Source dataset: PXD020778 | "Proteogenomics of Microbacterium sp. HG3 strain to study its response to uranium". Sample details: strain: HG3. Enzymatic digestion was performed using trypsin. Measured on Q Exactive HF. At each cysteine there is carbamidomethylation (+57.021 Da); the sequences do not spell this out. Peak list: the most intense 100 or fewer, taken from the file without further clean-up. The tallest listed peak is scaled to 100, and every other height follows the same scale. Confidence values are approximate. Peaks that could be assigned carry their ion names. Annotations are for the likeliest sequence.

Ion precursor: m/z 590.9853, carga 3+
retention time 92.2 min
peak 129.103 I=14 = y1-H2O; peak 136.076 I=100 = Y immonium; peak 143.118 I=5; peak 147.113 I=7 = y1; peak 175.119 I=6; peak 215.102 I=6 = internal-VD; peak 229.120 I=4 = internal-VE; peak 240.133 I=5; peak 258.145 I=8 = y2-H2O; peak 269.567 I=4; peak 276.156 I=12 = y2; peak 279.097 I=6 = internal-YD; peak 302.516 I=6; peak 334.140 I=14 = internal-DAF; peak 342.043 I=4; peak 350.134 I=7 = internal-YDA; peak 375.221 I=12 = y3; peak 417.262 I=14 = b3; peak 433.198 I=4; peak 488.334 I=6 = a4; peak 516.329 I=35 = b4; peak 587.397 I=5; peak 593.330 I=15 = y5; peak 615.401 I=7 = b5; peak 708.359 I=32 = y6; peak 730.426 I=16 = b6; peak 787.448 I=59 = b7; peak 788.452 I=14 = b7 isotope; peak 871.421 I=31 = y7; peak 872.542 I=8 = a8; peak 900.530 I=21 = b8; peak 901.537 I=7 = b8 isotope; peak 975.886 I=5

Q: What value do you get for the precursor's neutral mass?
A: With 1.00728 as the proton mass, (m/z − 1.00728) × 3 = 1769.934 Da.

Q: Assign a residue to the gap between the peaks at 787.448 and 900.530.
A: Observed difference: 113.082. Matching residue: leucine or isoleucine (L/I). Residue mass: 113.084.

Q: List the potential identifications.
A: RFIVVDGLYDAFVEK
Chance of being right: 0.99

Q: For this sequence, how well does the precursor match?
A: The calculated m/z equals 590.9857; accordingly, the error equals -0.6 ppm.

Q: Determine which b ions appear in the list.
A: b3, b4, b5, b6, b7 and b8.

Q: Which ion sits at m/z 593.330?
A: The m/z 593.330 peak is y5, meaning the last 5 residues (AFVEK), charge 1+.